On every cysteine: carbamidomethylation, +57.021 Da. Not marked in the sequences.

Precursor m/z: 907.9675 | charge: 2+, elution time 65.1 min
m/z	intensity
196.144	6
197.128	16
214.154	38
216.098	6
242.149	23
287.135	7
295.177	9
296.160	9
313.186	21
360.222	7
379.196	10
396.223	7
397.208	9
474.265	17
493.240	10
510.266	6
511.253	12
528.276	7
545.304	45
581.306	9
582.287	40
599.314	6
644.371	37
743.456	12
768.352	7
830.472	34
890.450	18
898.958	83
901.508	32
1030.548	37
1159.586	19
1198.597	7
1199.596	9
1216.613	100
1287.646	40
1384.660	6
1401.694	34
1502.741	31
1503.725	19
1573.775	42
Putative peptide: QIATNAGEEASVVANNVK (confidence 99%)
Observed mass: 1813.920 Da | Stretches of unproven order: Q1-I2, S11-V12, N16-K18
Ions assigned:
196.144	6	unassigned
197.128	16	unassigned
214.154	38	a2
216.098	6	int. TN
242.149	23	b2
287.135	7	int. ATN
295.177	9	b3-H2O
296.160	9	b3-NH3
313.186	21	b3
360.222	7	y3
379.196	10	unassigned
396.223	7	b4-H2O
397.208	9	b4-NH3
474.265	17	y4
493.240	10	unassigned
510.266	6	b5-H2O
511.253	12	b5-NH3
528.276	7	b5
545.304	45	y5
581.306	9	b6-H2O
582.287	40	b6-NH3
599.314	6	b6
644.371	37	y6
743.456	12	unassigned
768.352	7	b8-NH3
830.472	34	y8
890.450	18	unassigned
898.958	83	precursor-H2O^2
901.508	32	y9
1030.548	37	y10
1159.586	19	y11
1198.597	7	y12-H2O
1199.596	9	y12-NH3
1216.613	100	y12
1287.646	40	y13
1384.660	6	y14-NH3
1401.694	34	y14
1502.741	31	y15
1503.725	19	unassigned
1573.775	42	y16

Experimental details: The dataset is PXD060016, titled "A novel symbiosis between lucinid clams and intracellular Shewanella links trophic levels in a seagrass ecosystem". Experimental condition: organism: Loripes orbiculatus with symbionts (Candidatus Thiodiazotropha taylori, Shewanella sp.); material: gill tissue; setting: intertidal seagrass sediment. The proteins underwent trypsin digestion. Fragmentation: HCD; instrument: Q Exactive HF.